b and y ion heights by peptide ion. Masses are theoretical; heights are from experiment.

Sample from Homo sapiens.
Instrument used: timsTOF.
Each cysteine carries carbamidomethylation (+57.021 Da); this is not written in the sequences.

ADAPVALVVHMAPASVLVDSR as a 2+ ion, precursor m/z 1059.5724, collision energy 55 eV
* 1593.88 (29) [y15]
* 1282.66 (100) [y12]
* 1175.62 (35) [b12]
* 1145.60 (89) [y11]
* 1104.59 (31) [b11]
* 1014.56 (56) [y10]
* 973.55 (20) [b10]
* 943.52 (55) [y9]
* 836.49 (16) [b9]
* 737.42 (95) [b8]
* 638.35 (58) [b7]
* 454.23 (55) [b5]
* 377.18 (53) [y3]
* 355.16 (42) [b4]

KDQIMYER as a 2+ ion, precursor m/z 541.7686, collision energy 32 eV
* 954.43 (72) [y7]
* 908.42 (51) [b7]
* 839.41 (62) [y6]
* 711.35 (61) [y5]
* 616.31 (22) [b5]
* 598.27 (85) [y4]
* 485.27 (29) [b4]
* 467.22 (100) [y3]
* 372.19 (30) [b3]
* 304.16 (49) [y2]
* 244.13 (48) [b2]

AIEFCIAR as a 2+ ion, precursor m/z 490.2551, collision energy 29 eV
* 795.38 (98) [y6]
* 666.34 (64) [y5]
* 519.27 (100) [y4]
* 359.24 (51) [y3]
* 314.17 (59) [b3]

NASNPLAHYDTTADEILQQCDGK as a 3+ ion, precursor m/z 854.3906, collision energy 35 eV
* 1205.55 (28) [y10]
* 1188.54 (61) [y21++]
* 1145.03 (42) [y20++]
* 1090.52 (41) [y9]
* 1088.00 (42) [y19++]
* 1083.49 (20) [b10]
* 977.96 (33) [b18++]
* 961.48 (36) [y8]
* 947.42 (43) [y16++]
* 913.93 (49) [b17++]
* 857.39 (46) [b16++]
* 848.39 (100) [y7]
* 805.40 (30) [b8]
* 800.85 (46) [b15++]
* 736.33 (59) [b14++]
* 735.31 (30) [y6]
* 689.32 (34) [y12++]
* 678.81 (45) [b13++]
* 643.29 (44) [b12++]
* 607.25 (59) [y5]
* 592.77 (61) [b11++]
* 542.25 (32) [b10++]
* 479.19 (37) [y4]

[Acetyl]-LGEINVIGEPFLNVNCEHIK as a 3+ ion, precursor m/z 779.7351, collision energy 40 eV
* 1556.75 (15) [y13]
* 1370.69 (24) [y11]
* 1273.64 (20) [y10]
* 1126.57 (38) [y9]
* 1091.55 (7) [y19++]
* 1063.04 (37) [y18++]
* 1039.50 (25) [b18++]
* 1013.48 (100) [y8]
* 998.52 (3) [y17++]
* 967.51 (9) [b9]
* 899.44 (56) [y7]
* 884.96 (24) [y15++]
* 838.47 (15) [b8]
* 800.37 (84) [y6]
* 781.45 (7) [b7]
* 686.33 (31) [y5]
* 685.85 (70) [y11++]
* 668.36 (21) [b6]
* 637.32 (73) [y10++]
* 569.29 (30) [b5]
* 563.79 (49) [y9++]
* 526.30 (20) [y4]
* 507.25 (24) [y8++]
* 455.25 (7) [b4]
* 450.22 (30) [y7++]
* 400.69 (50) [y6++]
* 397.26 (33) [y3]

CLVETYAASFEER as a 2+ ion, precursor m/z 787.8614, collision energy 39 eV
* 1301.60 (80) [y11]
* 1202.53 (43) [y10]
* 1073.49 (95) [y9]
* 972.44 (24) [y8]
* 837.38 (44) [b7]
* 809.38 (51) [y7]
* 738.34 (17) [y6]
* 667.30 (53) [y5]
* 603.28 (44) [b5]
* 502.23 (53) [b4]
* 373.19 (90) [b3]
* 274.12 (100) [b2]

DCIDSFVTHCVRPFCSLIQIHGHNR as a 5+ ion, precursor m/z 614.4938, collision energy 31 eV
* 1239.62 (51) [y20++]
* 1116.55 (40) [y18++]
* 1066.03 (100) [y17++]
* 861.44 (40) [y7]
* 789.90 (55) [y13++]
* 733.39 (34) [y6]
* 620.30 (38) [y5]
* 487.77 (41) [y8++]
* 483.24 (24) [y4]
* 426.22 (46) [y3]
* 389.15 (65) [b3]
* 276.06 (70) [b2]

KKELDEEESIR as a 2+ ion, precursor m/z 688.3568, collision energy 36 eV
* 1247.61 (57) [y10]
* 1201.59 (32) [b10]
* 1119.52 (47) [y9]
* 1088.51 (42) [b9]
* 1001.48 (30) [b8]
* 990.47 (39) [y8]
* 877.39 (44) [y7]
* 872.44 (35) [b7]
* 762.36 (49) [y6]
* 743.39 (22) [b6]
* 633.32 (30) [y5]
* 614.35 (34) [b5]
* 504.28 (41) [y4]
* 499.32 (48) [b4]
* 386.24 (36) [b3]
* 375.24 (61) [y3]
* 257.20 (100) [b2]